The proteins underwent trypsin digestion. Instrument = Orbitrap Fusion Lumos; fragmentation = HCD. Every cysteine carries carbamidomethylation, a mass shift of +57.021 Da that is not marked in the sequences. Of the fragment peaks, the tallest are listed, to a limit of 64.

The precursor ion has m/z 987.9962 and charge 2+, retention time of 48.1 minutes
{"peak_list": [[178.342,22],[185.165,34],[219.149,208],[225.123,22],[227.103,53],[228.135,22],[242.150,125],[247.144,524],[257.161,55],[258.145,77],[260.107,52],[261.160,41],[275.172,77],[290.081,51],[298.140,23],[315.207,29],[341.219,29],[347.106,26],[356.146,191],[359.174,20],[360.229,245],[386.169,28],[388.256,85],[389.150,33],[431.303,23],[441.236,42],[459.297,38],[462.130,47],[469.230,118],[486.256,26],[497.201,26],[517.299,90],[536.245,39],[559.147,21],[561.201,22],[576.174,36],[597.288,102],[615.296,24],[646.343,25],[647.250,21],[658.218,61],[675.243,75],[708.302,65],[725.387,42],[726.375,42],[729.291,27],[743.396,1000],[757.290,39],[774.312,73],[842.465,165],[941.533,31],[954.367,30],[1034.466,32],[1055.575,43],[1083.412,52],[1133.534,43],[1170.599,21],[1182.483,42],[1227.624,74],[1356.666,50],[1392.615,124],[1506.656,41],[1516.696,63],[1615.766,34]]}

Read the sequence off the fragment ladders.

The neutral mass is 1973.978 Da for the 2+ precursor at m/z 987.9962.

With water plus a proton (19.018) as the starting point, the y ladder from the C-terminus reads:
y2 275.172: +256.154 = a mass that would fit K + Q
y3 388.256: +113.084 = L/I
y4 517.299: +129.043 = E
y5 646.343: +129.044 = E
y6 743.396: +97.053 = P
y7 842.465: +99.069 = V
y8 941.533: +99.068 = V
y9 1055.575: +114.042 = N
y10 1170.599: +115.024 = D
y11 1227.624: +57.025 = G
y12 1356.666: +129.042 = E
y13 1516.696: +160.030 = C(+57.02)
y14 1615.766: +99.070 = V
End of the y ladder to MH+: 359.22 = an unresolved gap

b ions in order from the N-terminus, measured from a proton (1.007):
b2 247.144: +246.137 = a mass that would fit F + V
b3 360.229: +113.085 = L/I
b4 459.297: +99.068 = V
b(n) 1034.466: +575.169 = an unresolved gap
b(n) 1133.534: +99.068 = V

What the steps support is [246.137 Da]LVCEGDNVVPEEL[256.154 Da]; they leave the rest open. Read L as L or I.

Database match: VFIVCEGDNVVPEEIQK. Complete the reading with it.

The gap of 246.137 is VF, calculated 246.137.
The gap of 256.154 is QK, calculated 256.154.
The peptide's calculated mass is 1973.977 Da.

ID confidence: firm
Labelled peaks:
y6+ 743.396
b2+ 247.144
b3+ 360.229
a2+ 219.149
internal-PEE 356.146
y7+ 842.465
internal-IQ 242.150
internal-PEEI 469.230
internal-PEEIQ 597.288
y4+ 517.299
y3+ 388.256
y2+ 275.172
y2-NH3+ 258.145
y11+ 1227.624
y13+ 1516.696
y2-H2O+ 257.161
internal-PE 227.103
internal-VC 260.107
internal-CE 290.081
y12+ 1356.666
internal-CEGD 462.130
b10+ 1133.534
y9+ 1055.575
y6-NH3+ 726.375
y6-H2O+ 725.387
internal-FI 261.160
b4+ 459.297
y14+ 1615.766
internal-VCE 389.150
b9+ 1034.466
y8+ 941.533
internal-GDNV 386.169
y5+ 646.343
a4+ 431.303
y10+ 1170.599